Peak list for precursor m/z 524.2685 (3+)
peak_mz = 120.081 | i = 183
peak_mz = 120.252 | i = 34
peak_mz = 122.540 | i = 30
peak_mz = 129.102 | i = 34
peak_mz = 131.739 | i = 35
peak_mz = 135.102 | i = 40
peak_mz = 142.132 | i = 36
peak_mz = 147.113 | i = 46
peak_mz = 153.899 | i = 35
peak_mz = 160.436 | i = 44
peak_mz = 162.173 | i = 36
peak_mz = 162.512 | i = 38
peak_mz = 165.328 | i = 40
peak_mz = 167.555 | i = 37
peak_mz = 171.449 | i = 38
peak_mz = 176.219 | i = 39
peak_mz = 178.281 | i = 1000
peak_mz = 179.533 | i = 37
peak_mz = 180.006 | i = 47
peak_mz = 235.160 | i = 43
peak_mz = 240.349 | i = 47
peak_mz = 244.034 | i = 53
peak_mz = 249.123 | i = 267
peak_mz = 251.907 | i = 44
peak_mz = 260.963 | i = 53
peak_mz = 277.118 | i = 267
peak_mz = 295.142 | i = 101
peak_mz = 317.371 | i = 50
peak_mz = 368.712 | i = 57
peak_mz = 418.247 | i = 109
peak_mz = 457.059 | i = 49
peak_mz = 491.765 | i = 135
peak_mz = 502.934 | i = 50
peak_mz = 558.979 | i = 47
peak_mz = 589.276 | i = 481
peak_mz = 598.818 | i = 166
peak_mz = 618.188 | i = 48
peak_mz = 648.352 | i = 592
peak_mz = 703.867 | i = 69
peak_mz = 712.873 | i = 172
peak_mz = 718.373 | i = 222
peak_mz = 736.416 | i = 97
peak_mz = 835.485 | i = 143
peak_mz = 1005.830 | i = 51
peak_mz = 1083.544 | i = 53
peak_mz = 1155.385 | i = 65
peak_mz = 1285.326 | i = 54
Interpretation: MLLHVAAVM[+15.9949]PEGMR
Confidence: low
Other candidates: nothing close
What each peak is: 295.14: y5(2+) | 368.71: b7(2+) | 418.25: b8(2+) | 491.77: b9(2+) | 502.93: precursor-64(3+) | 589.28: y5 | 736.42: b7 | 835.49: b8

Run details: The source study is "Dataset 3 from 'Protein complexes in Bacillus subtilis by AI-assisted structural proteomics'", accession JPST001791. Sample species: Bacillus subtilis subsp. subtilis str. 168. Sample details: strain: 168; material: cells, soluble proteome; treatment: in-cell crosslinking with DSSO; extract: crosslinked peptides enriched by cation exchange and size exclusion chromatography. The peptides result from digestion with trypsin. Measurements were performed with Orbitrap Fusion Lumos as the instrument.